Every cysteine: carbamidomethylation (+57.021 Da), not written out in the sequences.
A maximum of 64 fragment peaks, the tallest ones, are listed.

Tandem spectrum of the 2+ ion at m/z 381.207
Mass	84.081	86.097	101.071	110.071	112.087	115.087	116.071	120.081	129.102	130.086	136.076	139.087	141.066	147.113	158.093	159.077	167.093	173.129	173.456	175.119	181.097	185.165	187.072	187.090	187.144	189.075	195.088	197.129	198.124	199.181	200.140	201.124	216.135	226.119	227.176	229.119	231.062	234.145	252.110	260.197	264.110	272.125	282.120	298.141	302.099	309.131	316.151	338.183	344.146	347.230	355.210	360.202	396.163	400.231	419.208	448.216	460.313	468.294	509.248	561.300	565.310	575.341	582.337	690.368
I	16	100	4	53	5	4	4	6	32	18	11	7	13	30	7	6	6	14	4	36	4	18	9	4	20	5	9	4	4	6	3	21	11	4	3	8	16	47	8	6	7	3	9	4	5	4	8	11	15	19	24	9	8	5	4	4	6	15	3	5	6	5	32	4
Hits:
1. AN[Deamidated]DILSK (confidence 0.99)
Theoretical neutral mass: 760.3967 Da
Matched intensity: 40%
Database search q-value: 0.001
Precursor neutral mass: 760.399 Da
Order not shown by the fragments: none
Matched peaks: 84.08 (K-NH3 immonium); 86.10 (L/I immonium); 129.10 (y1-H2O+); 130.09 (y1-NH3+); 147.11 (y1+); 159.08 (a2+); 187.07 (b2+); 216.14 (y2-H2O+); 234.15 (y2+); 302.10 (b3+); 344.15 (internal N[Deamidated]DI); 347.23 (y3+); 460.31 (y4+); 575.34 (y5+); 690.37 (y6+)

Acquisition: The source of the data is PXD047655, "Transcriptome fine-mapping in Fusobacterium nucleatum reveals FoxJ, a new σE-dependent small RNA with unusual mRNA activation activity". The sample derives from Fusobacterium nucleatum subsp. nucleatum ATCC 23726. Conditions of this sample: strain: ATCC 23726; material: cells; genome: NZ_CP028109.1. The proteins were cleaved with trypsin. Instrument: Orbitrap Fusion (fragmentation by HCD).